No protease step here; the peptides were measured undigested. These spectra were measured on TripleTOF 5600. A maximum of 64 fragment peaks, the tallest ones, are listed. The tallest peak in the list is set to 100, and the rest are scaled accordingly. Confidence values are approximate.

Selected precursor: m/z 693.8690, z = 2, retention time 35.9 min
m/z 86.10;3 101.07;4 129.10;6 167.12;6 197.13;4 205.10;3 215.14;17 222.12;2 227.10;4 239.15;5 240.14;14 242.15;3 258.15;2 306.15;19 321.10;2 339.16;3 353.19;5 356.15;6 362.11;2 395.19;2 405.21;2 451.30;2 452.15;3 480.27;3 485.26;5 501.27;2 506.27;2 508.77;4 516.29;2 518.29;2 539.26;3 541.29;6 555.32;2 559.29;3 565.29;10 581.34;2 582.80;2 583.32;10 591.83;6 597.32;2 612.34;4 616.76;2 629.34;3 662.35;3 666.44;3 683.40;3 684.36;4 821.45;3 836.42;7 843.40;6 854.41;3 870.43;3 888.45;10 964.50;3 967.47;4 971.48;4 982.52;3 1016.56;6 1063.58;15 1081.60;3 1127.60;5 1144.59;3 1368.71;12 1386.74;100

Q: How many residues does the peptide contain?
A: Peptide length = 11 residues.

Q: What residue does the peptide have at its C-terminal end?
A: Tryptophan, W.

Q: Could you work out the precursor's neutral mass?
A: 1385.723 Da, which is the difference m/z − 1.00728 multiplied by 2.

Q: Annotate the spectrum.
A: 306.15 y2, 215.14 a2, 1063.58 b9-H2O, 888.45 y7, 583.32 b10-NH3++, 836.42 b7-H2O, 591.83 b10++, 541.29 b9++, 1016.56 y8, 353.19 b3-H2O, 101.07 imm. Q, 508.77 y8++, 684.36 PEEKVT internal, 1144.59 y9, 1081.60 b9, 205.10 y1, 982.52 b8, 964.50 b8-H2O, 870.43 y7-H2O, 854.41 b7, 86.10 imm. L/I, 662.35 y5, 629.34 y10++, 516.29 y4-NH3, 405.21 y3

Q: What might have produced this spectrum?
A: EIQKPEEKVTW (confident)

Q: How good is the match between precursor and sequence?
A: m/z calculated: 693.8668. Resulting error: +3.1 ppm.